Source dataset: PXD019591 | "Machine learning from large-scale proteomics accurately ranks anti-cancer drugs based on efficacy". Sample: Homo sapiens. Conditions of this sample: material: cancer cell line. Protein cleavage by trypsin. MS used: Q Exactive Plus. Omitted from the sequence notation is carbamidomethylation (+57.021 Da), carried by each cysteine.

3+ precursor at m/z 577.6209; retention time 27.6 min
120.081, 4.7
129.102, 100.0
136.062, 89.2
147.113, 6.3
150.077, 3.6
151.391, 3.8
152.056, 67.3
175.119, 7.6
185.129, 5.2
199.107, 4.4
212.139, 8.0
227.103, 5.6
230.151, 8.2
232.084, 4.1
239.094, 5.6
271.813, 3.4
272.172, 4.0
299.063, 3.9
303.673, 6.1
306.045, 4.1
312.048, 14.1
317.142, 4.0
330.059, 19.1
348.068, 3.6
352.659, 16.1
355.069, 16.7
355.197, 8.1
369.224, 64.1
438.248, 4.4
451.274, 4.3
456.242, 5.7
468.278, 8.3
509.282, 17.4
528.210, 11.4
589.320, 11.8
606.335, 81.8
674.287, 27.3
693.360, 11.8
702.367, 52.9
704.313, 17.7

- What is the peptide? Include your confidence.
  KTPEKLDNTPAS[+79.9663]PPR - 0.99

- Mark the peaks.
  y1 at 175.119 | y2 at 272.172 | y3 at 369.224 | y6 at 704.313 | y6++ at 352.659 | b2 at 230.151 | b4 at 456.242 | y4-H3PO4 at 438.248 | y5-H3PO4 at 509.282 | y6-H3PO4 at 606.335 | y6-H3PO4++ at 303.673 | y13-H3PO4++ at 702.367 | b2-H2O at 212.139 | b11-H2O++ at 589.320 | int TP at 199.107 | int PE at 227.103 | int PEK at 355.197 | int PEKL at 468.278

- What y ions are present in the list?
  y1, y2, y3 and y6.

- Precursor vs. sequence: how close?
  The theoretical value, m/z 577.6206, yields a relative error of +0.5 ppm.

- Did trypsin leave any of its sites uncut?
  2 left uncut: after K1 and K5.